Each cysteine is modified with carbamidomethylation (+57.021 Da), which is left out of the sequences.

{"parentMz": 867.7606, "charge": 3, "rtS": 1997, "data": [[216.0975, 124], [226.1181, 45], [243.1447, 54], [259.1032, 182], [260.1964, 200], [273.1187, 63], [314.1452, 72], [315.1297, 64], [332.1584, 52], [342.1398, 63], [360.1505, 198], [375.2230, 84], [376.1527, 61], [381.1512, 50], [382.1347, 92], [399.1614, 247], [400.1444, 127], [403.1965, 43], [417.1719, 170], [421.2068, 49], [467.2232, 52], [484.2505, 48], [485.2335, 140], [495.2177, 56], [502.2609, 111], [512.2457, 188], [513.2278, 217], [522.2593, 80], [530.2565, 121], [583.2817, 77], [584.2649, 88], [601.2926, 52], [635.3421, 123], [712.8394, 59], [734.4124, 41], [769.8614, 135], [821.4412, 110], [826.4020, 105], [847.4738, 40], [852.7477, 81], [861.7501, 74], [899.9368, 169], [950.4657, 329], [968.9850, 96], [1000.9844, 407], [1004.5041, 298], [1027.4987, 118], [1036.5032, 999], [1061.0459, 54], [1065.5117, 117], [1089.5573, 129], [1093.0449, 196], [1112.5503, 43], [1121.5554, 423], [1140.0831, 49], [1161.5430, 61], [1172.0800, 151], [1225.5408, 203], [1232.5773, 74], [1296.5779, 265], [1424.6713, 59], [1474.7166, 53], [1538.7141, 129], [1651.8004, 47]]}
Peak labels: internal NT = 216.0975; internal NK = 243.1447; b(3)+ = 259.1032; y(2)+ = 260.1964; internal GNT = 273.1187; a(4)+ = 332.1584; b(4)-H2O+ = 342.1398; b(4)+ = 360.1505; y(3)+ = 375.2230; internal LM(ox)D = 376.1527; b(5)-H2O+ = 399.1614; b(5)-NH3+ = 400.1444; b(5)+ = 417.1719; internal ATTF = 421.2068; a(6)+ = 502.2609; b(6)-H2O+ = 512.2457; b(6)-NH3+ = 513.2278; y(4)+ = 522.2593; b(6)+ = 530.2565; b(7)-H2O+ = 583.2817; b(7)-NH3+ = 584.2649; b(7)+ = 601.2926; y(5)+ = 635.3421; y(12)++ = 712.8394; y(6)+ = 734.4124; y(13)++ = 769.8614; y(7)+ = 821.4412; parent-H2O+++ = 861.7501; y(15)++ = 899.9368; y(17)-CH4SO++ = 968.9850; y(17)++ = 1000.9844; y(18)-CH4SO++ = 1004.5041; y(18)-H2O++ = 1027.4987; y(18)++ = 1036.5032; y(19)-CH4SO++ = 1061.0459; y(9)+ = 1065.5117; y(20)-CH4SO++ = 1089.5573; y(19)++ = 1093.0449; y(20)-H2O++ = 1112.5503; y(20)++ = 1121.5554; y(21)-CH4SO++ = 1140.0831; y(10)-CH4SO+ = 1161.5430; y(21)++ = 1172.0800; y(10)+ = 1225.5408; y(11)-CH4SO+ = 1232.5773; y(11)+ = 1296.5779; y(12)+ = 1424.6713; y(13)-CH4SO+ = 1474.7166; y(13)+ = 1538.7141
Likeliest peptide: SGNTGIATTFINKACDESVLM(ox)DLK
Probability: 99%
Chemical formula: C109H181N29O40S2; Theoretical neutral mass: 2600.2462 Da; Taxon: Homo sapiens; Measured neutral mass: 2600.260 Da

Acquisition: Sample: Homo sapiens. Recorded for this sample: strain: HEK293T; material: cells. Protease for the digest: trypsin. Fragmentation = HCD.